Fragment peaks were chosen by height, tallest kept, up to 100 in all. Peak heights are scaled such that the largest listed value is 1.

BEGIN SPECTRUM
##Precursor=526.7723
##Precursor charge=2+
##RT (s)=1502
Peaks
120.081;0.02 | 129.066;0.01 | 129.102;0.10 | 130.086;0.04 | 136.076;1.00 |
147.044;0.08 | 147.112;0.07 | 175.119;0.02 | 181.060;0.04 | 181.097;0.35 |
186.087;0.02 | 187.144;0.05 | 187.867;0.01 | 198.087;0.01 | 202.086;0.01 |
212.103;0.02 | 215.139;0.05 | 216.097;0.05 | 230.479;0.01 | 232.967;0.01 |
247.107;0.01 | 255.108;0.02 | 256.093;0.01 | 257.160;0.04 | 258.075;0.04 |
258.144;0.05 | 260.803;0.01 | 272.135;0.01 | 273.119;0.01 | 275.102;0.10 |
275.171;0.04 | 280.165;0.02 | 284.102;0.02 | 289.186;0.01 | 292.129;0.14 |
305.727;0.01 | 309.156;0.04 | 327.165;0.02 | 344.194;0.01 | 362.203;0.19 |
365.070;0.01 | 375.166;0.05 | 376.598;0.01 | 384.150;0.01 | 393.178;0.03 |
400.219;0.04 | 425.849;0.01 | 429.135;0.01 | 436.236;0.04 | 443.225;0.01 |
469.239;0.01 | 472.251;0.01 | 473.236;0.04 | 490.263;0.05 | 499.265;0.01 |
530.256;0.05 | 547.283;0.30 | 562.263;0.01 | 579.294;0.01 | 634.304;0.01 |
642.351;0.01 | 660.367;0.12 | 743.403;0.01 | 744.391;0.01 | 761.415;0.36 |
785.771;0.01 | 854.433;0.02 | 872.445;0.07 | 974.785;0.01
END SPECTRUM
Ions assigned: y1-H2O (129.102), y1-NH3 (130.086), imm Y (136.076), y1 (147.112), int(GQ) (186.087), int(TL-CO) (187.144), int(QS-H2O) (198.087), int(TL) (215.139), int(QS) (216.097), int(GQS-H2O) (255.108), y2-H2O (257.160), y2-NH3 (258.144), int(GQS) (273.119), b2-NH3 (275.102), y2 (275.171), b2 (292.129), y3-H2O (344.194), y3 (362.203), b3-H2O (375.166), b3 (393.178), int(QTLG) (400.219), y8-H2O^2 (436.236), y4-H2O (472.251), y4-NH3 (473.236), y4 (490.263), y5-NH3 (530.256), y5 (547.283), y6-H2O (642.351), y6 (660.367), y7-H2O (743.403), y7-NH3 (744.391), y7 (761.415), y8-NH3 (872.445)
Top hit: YQTLGQSQK, firm
Formula: C45H73N13O16
Monoisotopic mass: 1051.5298 Da
Share of listed intensity explained: 76%
Bonds covered: 7 of 8
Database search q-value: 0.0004
Order taken from the database: Y1-Q2

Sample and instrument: Proteins were proteolysed with trypsin. The measurements were made on Orbitrap Fusion.